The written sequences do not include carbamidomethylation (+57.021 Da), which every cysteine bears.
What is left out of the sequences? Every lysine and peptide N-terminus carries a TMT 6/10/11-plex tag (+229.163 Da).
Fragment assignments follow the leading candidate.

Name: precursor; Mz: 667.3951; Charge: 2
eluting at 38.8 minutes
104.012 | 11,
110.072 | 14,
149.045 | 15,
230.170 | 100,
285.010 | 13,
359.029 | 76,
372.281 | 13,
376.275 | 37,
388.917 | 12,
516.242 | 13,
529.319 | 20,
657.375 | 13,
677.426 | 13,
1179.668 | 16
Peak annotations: y_1 at 376.275, y_4 at 677.426, b_3 at 529.319, b_4 at 657.375, a_2 at 372.281, intact tag at 230.170
Possible identities:
1. GLEQMGLK, fairly high, 90%
Chemical formula: C53[13C]8H106N12[15N]2O16S
Theoretical neutral mass: 1332.7841 Da
Intensity explained: 54%
Bond coverage: 3 of 7
Source protein: Alanine--glyoxylate aminotransferase (agxta, Q6DG86)
Location: 300-307
Measured neutral mass: 1332.776 Da

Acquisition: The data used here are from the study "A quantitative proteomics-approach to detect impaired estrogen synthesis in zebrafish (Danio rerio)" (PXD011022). Organism: Danio rerio. The proteins were cleaved with trypsin. The instrument was Q Exactive.